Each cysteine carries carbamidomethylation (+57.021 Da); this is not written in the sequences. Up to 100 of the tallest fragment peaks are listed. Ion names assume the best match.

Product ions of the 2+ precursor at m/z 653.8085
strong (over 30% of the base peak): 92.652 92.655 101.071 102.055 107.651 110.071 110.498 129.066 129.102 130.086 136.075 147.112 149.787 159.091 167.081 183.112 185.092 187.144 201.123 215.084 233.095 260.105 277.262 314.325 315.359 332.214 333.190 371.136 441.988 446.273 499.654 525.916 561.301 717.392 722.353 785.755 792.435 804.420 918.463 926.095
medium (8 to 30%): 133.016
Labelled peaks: 147.112 = y1 | 333.190 = y2 | 446.273 = y3 | 561.301 = y4 | 717.392 = y6 | 804.420 = y7 | 918.463 = y8 | 129.102 = y1-H2O | 130.086 = y1-NH3 | 371.136 = b3-H2O | 102.055 = a1 | 233.095 = a2 | 101.071 = imm(Q) | 159.091 = imm(W)
Interpretation: EMQNSGVDLWK (99%)
Modifications: none
Elemental formula: C56H87N15O19S
Monoisotopic mass: 1305.6023 Da
Precursor error: +0.1 ppm
Cleavages seen: 7 of 10
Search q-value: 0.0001
Precursor neutral mass: 1305.602 Da

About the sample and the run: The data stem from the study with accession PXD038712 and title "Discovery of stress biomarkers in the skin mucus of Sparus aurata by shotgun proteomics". Sample species: Sparus aurata. Conditions of this sample: material: skin mucus; treatment: hypoxia. Digestion of the proteins employed trypsin. The peptides were measured on Q Exactive.